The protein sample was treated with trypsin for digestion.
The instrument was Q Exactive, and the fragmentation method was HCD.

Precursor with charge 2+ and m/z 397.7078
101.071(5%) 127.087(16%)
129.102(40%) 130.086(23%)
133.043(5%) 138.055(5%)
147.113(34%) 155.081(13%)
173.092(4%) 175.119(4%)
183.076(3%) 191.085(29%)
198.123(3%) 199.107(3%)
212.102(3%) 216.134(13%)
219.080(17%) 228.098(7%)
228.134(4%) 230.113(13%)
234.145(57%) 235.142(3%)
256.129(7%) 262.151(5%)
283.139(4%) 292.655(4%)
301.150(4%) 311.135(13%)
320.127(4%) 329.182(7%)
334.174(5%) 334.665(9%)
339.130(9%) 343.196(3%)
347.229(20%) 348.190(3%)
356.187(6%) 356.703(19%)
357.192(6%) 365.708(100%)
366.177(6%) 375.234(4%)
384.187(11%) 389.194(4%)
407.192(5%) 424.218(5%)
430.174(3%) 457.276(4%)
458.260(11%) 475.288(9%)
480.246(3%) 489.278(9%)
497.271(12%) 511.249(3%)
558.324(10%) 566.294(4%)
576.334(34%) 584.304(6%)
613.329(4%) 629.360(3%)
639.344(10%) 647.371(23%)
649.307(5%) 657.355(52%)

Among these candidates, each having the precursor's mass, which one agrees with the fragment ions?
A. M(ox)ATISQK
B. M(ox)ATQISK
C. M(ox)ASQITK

The answer is B, M(ox)ATQISK. Matched fragment ions of the b and y series: 6 for A, 8 for B and 4 for C.

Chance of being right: 99%
What each peak is: [(101.071, "imm Q"), (129.102, "y1-H2O"), (130.086, "y1-NH3"), (147.113, "y1"), (155.081, "b2-CH4SO"), (191.085, "a2"), (216.134, "y2-H2O"), (219.080, "b2"), (234.145, "y2"), (256.129, "b3-CH4SO"), (283.139, "internal-ATQ-H2O"), (301.150, "internal-ATQ"), (320.127, "b3"), (329.182, "internal-QIS"), (343.196, "internal-TQI"), (347.229, "y3"), (365.708, "p-CH4SO++"), (384.187, "b4-CH4SO"), (389.194, "p-NH3++"), (430.174, "b4-H2O"), (457.276, "y4-H2O"), (458.260, "y4-NH3"), (475.288, "y4"), (497.271, "b5-CH4SO"), (558.324, "y5-H2O"), (576.334, "y5"), (584.304, "b6-CH4SO"), (629.360, "y6-H2O"), (647.371, "y6")]